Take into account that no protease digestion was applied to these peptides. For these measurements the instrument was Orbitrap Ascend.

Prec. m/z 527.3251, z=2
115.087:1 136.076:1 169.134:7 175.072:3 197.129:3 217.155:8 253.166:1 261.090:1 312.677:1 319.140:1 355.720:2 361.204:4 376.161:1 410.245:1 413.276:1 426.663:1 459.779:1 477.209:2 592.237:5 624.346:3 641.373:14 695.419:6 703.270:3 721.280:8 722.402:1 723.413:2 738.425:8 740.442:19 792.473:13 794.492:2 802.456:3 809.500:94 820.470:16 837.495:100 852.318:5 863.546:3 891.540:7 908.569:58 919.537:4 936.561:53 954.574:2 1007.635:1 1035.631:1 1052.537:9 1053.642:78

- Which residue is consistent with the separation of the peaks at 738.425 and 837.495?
  A difference of 99.070 is observed; it matches valine (V), residue mass 99.068.

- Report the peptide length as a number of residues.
  A total of 9 residues.

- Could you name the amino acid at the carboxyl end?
  It is valine (V).

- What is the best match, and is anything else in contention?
  IRKENPVVV
Reliability: very strong, 99%

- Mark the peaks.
  837.495 is b(7), 809.500 is a(7), 1053.642 is p, 908.569 is a(8), 936.561 is b(8), 820.470 is b(7)-17, 641.373 is b(5), 217.155 is y(2), 738.425 is b(6), 361.204 is b(6)-17^2, 919.537 is b(8)-17, 624.346 is b(5)-17, 410.245 is b(7)-18^2, 312.677 is b(5)-17^2, 253.166 is b(2)-17, 413.276 is y(4), 459.779 is b(8)-18^2
Apparently also in the isolation window: DSMEDTGHY/2 at m/z 527.69, with 319.140 is y(2), 376.161 is y(3), 477.209 is y(4), 592.237 is y(5), 721.280 is y(6), 852.318 is y(7)